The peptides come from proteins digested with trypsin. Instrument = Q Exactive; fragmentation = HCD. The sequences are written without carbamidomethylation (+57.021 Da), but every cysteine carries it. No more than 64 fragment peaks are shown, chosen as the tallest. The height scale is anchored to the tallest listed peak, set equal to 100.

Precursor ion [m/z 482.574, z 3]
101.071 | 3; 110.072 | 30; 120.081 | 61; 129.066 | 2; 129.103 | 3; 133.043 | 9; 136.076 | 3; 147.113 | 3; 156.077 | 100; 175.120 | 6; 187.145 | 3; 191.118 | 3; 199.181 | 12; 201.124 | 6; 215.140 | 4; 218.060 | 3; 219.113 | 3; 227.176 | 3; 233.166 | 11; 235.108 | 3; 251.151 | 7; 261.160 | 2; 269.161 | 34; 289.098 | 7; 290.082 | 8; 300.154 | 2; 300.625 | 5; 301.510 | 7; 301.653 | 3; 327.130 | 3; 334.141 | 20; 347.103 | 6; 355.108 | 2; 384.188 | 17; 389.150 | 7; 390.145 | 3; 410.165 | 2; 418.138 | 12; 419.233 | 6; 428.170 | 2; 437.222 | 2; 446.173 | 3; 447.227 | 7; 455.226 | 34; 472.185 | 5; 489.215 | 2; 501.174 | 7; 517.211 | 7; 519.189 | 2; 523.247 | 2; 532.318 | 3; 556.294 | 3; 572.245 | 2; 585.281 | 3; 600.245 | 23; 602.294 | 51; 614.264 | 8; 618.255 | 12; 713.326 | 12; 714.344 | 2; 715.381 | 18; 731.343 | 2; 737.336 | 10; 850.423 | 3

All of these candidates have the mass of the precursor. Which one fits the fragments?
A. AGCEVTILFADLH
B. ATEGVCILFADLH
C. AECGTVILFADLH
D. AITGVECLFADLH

A

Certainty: confident
Fragment matches: 156.08 y(1) | 120.08 immonium F | 602.29 y(5) | 269.16 y(2) | 455.23 y(4) | 110.07 immonium H | 600.25 b(6)-H2O | 334.14 int FAD | 715.38 y(6) | 384.19 y(3) | 618.26 b(6) | 418.14 b(4) | 713.33 b(7)-H2O | 199.18 int IL-CO | 233.17 int LF-CO | 133.04 immonium C(cam) | 290.08 int CE | 289.10 b(3) | 389.15 int CEV | 517.21 b(5) | 447.23 int LFAD | 251.15 y(2)-H2O | 347.10 int GCE | 201.12 int VT | 215.14 int TI | 187.15 int TI-CO | 101.07 a(2) | 219.11 y(4)-H2O++ | 301.65 y(5)++ | 218.06 int GC | 227.18 int IL | 390.15 a(4) | 446.17 int GCEV | 489.22 a(5) | 437.22 y(4)-H2O | 129.07 b(2) | 731.34 b(7) | 261.16 int LF | 300.15 int ADL